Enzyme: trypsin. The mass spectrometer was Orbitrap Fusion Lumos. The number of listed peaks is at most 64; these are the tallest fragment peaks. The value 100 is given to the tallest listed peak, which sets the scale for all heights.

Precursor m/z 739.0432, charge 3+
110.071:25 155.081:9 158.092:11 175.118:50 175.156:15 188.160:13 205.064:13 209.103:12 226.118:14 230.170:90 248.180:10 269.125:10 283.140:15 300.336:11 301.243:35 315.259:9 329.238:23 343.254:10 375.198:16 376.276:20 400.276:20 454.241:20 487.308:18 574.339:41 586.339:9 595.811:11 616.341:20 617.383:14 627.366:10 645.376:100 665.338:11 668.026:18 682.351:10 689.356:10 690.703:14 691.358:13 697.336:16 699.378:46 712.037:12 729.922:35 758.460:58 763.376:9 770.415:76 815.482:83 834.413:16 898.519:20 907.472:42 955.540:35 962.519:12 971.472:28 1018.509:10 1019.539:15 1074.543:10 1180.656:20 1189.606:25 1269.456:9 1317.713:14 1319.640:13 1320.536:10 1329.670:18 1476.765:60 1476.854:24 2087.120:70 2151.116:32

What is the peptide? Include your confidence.
#1 (+229.16)-VASSALGM(+15.99)GPQHAM(+15.99)QIAER, 0.99

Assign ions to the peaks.
110.071 is immonium H; 158.092 is y1-NH3; 175.118 is y1; 230.170 is whole tag; 283.140 is int. GPQ; 301.243 is a1; 329.238 is b1; 375.198 is y3; 400.276 is b2; 487.308 is b3; 574.339 is b4; 616.341 is y5; 617.383 is a5; 627.366 is b5-H2O; 645.376 is b5; 682.351 is b12-H2O^2; 691.358 is b12^2; 699.378 is y6-CH4SO; 758.460 is b6; 763.376 is y6; 770.415 is y7-CH4SO; 815.482 is b7; 834.413 is y7; 898.519 is b8-CH4SO; 907.472 is y8-CH4SO; 955.540 is b9-CH4SO; 962.519 is b8; 971.472 is y8; 1019.539 is b9; 1180.656 is b11-CH4SO; 1189.606 is y11-CH4SO; 1317.713 is b12-CH4SO

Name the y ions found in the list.
y1, y3, y5, y6, y7 and y8.